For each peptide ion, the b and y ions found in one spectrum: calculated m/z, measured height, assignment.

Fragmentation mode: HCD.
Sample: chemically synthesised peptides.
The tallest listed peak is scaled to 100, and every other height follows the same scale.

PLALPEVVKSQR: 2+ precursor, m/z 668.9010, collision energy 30
[175.119, 4] = y1 | [211.144, 16] = b2 | [282.181, 54] = b3 | [390.210, 1] = y3 | [395.265, 19] = b4
[471.772, 14] = y8++ | [518.305, 3] = y4 | [528.314, 5] = y9++ | [563.833, 7] = y10++ | [617.373, 3] = y5
[620.375, 4] = y11++ | [716.441, 4] = y6 | [845.484, 3] = y7 | [942.537, 100] = y8 | [1055.621, 10] = y9
[1126.658, 15] = y10 | [1239.742, 2] = y11

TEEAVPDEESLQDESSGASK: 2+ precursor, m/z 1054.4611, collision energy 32
[147.113, 3] = y1 | [231.098, 69] = b2 | [234.145, 6] = y2 | [305.182, 2] = y3 | [360.140, 67] = b3
[362.203, 6] = y4 | [431.177, 100] = b4 | [449.235, 8] = y5 | [530.246, 12] = b5 | [536.267, 16] = y6
[665.310, 20] = y7 | [780.337, 22] = y8 | [789.842, 15] = y15++ | [839.376, 4] = y16++ | [908.396, 16] = y9
[1021.480, 9] = y10 | [1108.512, 18] = y11 | [1237.554, 8] = y12 | [1366.597, 9] = y13 | [1481.624, 6] = y14
[1578.677, 97] = y15 | [1677.745, 4] = y16

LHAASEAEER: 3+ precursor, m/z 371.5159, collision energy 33
[175.119, 60] = y1 | [240.632, 1] = b5++ | [251.150, 91] = b2 | [252.624, 3] = y4++ | [304.162, 100] = y2
[322.187, 69] = b3 | [393.224, 28] = b4 | [433.204, 88] = y3 | [480.257, 18] = b5 | [504.241, 66] = y4
[609.299, 13] = b6 | [633.284, 5] = y5 | [680.336, 1] = b7

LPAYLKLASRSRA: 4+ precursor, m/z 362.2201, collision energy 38
[211.144, 2] = b2 | [245.148, 1] = y4++ | [246.156, 4] = y2 | [282.181, 2] = b3 | [288.664, 10] = y5++
[324.183, 18] = y6++ | [333.188, 10] = y3 | [380.725, 42] = y7++ | [388.900, 3] = y10+++ | [412.579, 1] = y11+++
[435.776, 3] = b8++ | [444.772, 58] = y8++ | [489.289, 1] = y4 | [501.314, 67] = y9++ | [576.321, 9] = y5
[582.846, 100] = y10++ | [600.859, 2] = b11++ | [618.365, 60] = y11++ | [647.358, 12] = y6 | [760.442, 12] = y7
[870.545, 3] = b8 | [888.537, 6] = y8 | [1001.621, 2] = y9

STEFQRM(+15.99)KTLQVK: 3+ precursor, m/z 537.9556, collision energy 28
[147.113, 21] = y1 | [189.087, 36] = b2 | [246.181, 7] = y2 | [318.130, 7] = b3 | [510.305, 14] = y8++
[574.334, 21] = y9++ | [588.372, 14] = y5 | [647.869, 57] = y10++ | [683.843, 7] = b11++ | [712.390, 100] = y11++
[733.377, 7] = b12++ | [762.914, 14] = y12++

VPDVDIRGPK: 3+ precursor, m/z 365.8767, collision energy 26
[147.113, 2] = y1 | [197.128, 2] = b2 | [244.166, 1] = y2 | [285.690, 64] = y5++ | [301.187, 4] = y3
[312.155, 7] = b3 | [343.203, 2] = y6++ | [392.737, 18] = y7++ | [450.251, 28] = y8++ | [457.288, 4] = y4
[498.777, 100] = y9++ | [526.251, 4] = b5 | [570.372, 16] = y5 | [685.399, 20] = y6 | [784.468, 15] = y7
[899.495, 19] = y8

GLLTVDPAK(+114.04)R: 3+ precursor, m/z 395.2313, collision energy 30
[171.113, 16] = b2 | [175.119, 8] = y1 | [284.197, 4] = b3 | [293.177, 43] = y4++ | [350.690, 5] = y5++
[385.245, 2] = b4 | [400.225, 3] = y6++ | [417.257, 12] = y2 | [450.749, 1] = y7++ | [488.294, 12] = y3
[585.347, 100] = y4 | [700.374, 39] = y5 | [799.442, 13] = y6 | [900.490, 5] = y7

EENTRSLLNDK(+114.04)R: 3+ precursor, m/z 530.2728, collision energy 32
[175.119, 10] = y1 | [209.132, 2] = y2++ | [259.092, 6] = b2 | [266.646, 2] = y3++ | [323.667, 4] = y4++
[359.162, 1] = b6++ | [380.209, 4] = y5++ | [417.257, 63] = y2 | [532.284, 30] = y3 | [558.318, 8] = y8++
[608.841, 21] = y9++ | [646.327, 100] = y4 | [665.863, 81] = y10++ | [717.316, 7] = b6 | [730.384, 20] = y11++
[759.411, 35] = y5 | [830.400, 14] = b7 | [872.495, 2] = y6 | [943.484, 3] = b8 | [959.527, 3] = y7
[1172.554, 2] = b10

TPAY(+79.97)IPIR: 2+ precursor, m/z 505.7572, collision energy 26
[175.119, 3] = y1 | [199.108, 8] = b2 | [270.145, 3] = b3 | [385.256, 10] = y3 | [406.707, 5] = y6++
[455.233, 100] = y7++ | [498.340, 7] = y4 | [513.174, 5] = b4 | [626.259, 3] = b5 | [741.370, 12] = y5
[812.407, 28] = y6 | [909.459, 6] = y7

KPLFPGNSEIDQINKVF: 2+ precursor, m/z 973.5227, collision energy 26
[226.155, 4] = b2 | [339.239, 4] = b3 | [393.250, 6] = y3 | [486.307, 27] = b4 | [507.293, 6] = y4
[583.360, 2] = b5 | [599.809, 1] = b11++ | [620.377, 1] = y5 | [663.838, 6] = b12++ | [720.380, 3] = b13++
[730.873, 2] = y13++ | [748.435, 6] = y6 | [754.425, 2] = b7 | [777.402, 6] = b14++ | [804.407, 2] = y14++
[841.457, 17] = b8 | [863.462, 2] = y7 | [890.983, 100] = b16++ | [909.475, 8] = y16++ | [970.499, 3] = b9
[976.546, 1] = y8 | [1083.583, 4] = b10 | [1198.610, 7] = b11 | [1326.669, 3] = b12 | [1439.753, 3] = b13
[1460.738, 2] = y13